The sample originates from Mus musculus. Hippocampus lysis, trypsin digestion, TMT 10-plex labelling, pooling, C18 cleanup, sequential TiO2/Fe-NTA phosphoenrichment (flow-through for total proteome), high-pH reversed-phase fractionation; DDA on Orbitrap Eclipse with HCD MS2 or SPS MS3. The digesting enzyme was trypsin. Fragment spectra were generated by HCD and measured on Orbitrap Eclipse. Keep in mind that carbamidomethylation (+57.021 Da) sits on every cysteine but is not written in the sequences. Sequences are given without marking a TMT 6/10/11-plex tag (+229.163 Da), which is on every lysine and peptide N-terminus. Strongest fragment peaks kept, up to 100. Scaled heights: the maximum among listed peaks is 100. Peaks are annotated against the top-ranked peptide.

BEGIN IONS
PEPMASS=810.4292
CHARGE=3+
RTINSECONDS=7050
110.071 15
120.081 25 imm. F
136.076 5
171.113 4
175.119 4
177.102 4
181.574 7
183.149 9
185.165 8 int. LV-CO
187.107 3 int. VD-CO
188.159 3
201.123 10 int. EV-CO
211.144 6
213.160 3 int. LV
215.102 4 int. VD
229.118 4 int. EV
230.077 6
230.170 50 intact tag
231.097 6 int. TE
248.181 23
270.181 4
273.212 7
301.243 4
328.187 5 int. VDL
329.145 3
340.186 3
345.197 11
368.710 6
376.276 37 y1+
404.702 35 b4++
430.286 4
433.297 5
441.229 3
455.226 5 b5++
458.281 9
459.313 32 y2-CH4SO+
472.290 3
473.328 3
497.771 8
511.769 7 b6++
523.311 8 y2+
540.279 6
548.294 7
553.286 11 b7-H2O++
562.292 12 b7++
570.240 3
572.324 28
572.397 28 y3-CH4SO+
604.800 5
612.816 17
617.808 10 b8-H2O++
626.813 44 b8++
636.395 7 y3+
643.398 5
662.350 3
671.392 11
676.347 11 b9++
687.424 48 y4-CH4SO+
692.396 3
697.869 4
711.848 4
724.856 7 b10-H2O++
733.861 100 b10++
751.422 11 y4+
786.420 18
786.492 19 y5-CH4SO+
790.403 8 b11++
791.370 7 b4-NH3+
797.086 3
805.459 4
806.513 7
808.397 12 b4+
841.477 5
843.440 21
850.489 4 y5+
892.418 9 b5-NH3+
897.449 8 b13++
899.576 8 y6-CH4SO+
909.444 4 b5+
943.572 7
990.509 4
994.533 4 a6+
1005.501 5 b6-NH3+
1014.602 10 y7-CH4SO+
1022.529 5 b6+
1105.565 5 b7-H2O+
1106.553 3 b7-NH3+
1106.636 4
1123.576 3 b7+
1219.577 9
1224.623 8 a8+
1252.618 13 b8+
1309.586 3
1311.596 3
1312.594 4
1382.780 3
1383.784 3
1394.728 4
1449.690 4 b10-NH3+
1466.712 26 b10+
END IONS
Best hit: FRCDTLTEVDLVDLM(ox)K
How sure: confident, 99%
Modifications: oxidation on M15
Formula: C100[13C]8H179N23[15N]2O33S2
Monoisotopic mass: 2428.2748 Da
Error: -3.7 ppm
Intensity explained: 66%
Cleavages seen: 12 of 15
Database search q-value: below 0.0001
Taxon: Mus musculus
Precursor neutral mass: 2428.266 Da
Residues whose order the peaks leave open: F1-D4